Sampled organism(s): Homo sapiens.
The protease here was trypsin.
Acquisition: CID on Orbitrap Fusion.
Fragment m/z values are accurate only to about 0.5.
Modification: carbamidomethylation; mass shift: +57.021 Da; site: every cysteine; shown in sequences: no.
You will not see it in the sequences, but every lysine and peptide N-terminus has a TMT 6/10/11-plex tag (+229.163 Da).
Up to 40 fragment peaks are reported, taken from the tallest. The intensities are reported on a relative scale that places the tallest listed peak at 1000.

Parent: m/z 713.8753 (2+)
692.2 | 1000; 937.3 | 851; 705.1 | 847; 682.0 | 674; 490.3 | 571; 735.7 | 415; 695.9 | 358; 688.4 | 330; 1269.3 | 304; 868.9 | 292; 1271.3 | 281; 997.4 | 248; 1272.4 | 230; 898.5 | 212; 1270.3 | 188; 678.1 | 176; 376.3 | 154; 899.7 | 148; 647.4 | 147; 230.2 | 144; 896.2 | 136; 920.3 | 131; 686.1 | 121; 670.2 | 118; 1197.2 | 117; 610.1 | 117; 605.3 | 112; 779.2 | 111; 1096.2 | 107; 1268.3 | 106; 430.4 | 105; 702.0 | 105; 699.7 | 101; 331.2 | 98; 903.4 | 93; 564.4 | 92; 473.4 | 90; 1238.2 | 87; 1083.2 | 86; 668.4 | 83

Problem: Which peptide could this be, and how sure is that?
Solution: TVTCMDNK [99%]

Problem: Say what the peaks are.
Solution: y1 376.3; y2 490.3; y3 605.3; y5 896.2; y6 997.4; b1 331.2; b2 430.4; b6 937.3; prec-H2O²⁺ 705.1

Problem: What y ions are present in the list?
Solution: y1, y2, y3, y5 and y6.

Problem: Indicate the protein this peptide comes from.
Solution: Sushi repeat-containing protein SRPX (SRPX, P78539), residues 158 to 165.

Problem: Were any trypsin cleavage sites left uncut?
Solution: No, none.